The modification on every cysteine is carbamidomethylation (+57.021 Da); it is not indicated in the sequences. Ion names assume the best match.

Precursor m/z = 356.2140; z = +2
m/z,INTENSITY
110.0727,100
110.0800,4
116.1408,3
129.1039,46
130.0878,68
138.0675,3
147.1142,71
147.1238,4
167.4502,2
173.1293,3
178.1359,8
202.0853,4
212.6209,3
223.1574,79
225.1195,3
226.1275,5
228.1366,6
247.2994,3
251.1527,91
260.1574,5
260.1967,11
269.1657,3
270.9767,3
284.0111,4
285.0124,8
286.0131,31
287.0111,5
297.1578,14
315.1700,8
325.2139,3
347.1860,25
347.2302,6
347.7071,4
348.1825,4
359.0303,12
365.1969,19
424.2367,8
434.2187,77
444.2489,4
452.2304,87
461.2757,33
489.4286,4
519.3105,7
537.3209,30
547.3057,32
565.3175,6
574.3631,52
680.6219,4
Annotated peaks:
ion	m/z
imm. H	110.0727
b2	251.1527
b4	452.2304
a2	223.1574
b4-H2O	434.2187
y1	147.1142
y1-NH3	130.0878
y5	574.3631
y1-H2O	129.1039
y4	461.2757
b5-H2O	547.3057
a5	537.3209
b3-H2O	347.1860
b3	365.1969
int INS-H2O	297.1578
y2	260.1967
int INS	315.1700
a4	424.2367
b5	565.3175
y3	347.2302
int IN	228.1366
int NS	202.0853
y4-NH3	444.2489
Top candidate: HINSIK
Estimated confidence: 0.50
Other contenders: HLNSLK (0.50)
Leucine and isoleucine cannot be told apart here.
Precursor neutral mass: 710.413 Da

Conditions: The sample was prepared from Homo sapiens. Digest: trypsin. Fragmentation mode: HCD.